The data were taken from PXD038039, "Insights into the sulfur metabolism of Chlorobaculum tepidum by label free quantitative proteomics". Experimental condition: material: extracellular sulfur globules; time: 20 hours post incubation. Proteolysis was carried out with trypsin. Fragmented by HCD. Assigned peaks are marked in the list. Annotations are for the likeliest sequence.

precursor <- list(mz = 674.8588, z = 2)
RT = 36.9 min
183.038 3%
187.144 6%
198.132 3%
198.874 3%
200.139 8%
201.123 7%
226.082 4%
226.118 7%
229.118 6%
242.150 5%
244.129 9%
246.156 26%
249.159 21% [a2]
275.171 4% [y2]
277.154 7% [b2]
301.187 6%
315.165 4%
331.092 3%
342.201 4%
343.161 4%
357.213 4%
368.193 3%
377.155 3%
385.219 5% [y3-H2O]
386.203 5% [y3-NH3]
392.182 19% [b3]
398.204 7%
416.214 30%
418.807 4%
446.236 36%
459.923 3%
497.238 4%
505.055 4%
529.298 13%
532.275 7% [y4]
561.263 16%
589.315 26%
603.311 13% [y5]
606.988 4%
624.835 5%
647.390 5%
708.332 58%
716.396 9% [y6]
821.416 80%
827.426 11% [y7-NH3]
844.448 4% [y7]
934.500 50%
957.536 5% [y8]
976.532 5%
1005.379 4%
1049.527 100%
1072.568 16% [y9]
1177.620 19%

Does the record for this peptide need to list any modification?
No modifications to list.

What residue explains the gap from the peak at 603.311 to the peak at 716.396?
Taking the difference yields 113.085, in agreement with leucine or isoleucine (L/I), residue mass 113.084.

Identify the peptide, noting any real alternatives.
LYDLQIAEQQK
Estimated confidence: almost certain
Lower-ranked matches: none close